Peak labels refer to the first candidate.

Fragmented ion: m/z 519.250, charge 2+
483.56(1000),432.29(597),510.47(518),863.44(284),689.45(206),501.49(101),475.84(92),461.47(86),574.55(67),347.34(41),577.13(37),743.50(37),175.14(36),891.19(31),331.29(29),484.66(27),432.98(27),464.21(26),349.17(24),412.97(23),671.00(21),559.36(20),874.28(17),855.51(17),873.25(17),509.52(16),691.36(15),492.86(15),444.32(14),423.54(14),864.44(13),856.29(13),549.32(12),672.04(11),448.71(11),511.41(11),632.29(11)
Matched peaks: 347.34 y3, 461.47 y4, 574.55 y5, 689.45 y6, 863.44 y7, 432.29 y7^2, 475.84 y8^2, 175.14 b2, 349.17 b3, 464.21 b4, 577.13 b5, 331.29 b3-H2O, 510.47 precursor-H2O^2, 864.44 y7 13C
Best match: SSC[Propionamide]DINSIK
Estimated probability: 0.90
PTMs: propionamide on C3
Elemental formula: C41H72N12O17S
Share of listed intensity explained: 58%
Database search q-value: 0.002
Precursor neutral mass: 1036.485 Da

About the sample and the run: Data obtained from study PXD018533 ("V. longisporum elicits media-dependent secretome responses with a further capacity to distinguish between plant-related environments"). The sample originates from Verticillium longisporum. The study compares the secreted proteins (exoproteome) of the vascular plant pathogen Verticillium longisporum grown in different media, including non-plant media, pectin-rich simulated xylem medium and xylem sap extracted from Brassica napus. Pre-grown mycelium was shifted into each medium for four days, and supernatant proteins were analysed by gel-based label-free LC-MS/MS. Experimental condition: strain: Vl43; material: culture supernatant (exoproteome); medium: simulated xylem medium; time: 4 days in test medium after 4 days pre-culture. The protein sample was treated with trypsin for digestion. Acquired on LTQ Orbitrap Velos with CID. MS2 resolution: low (0.5 m/z tolerance).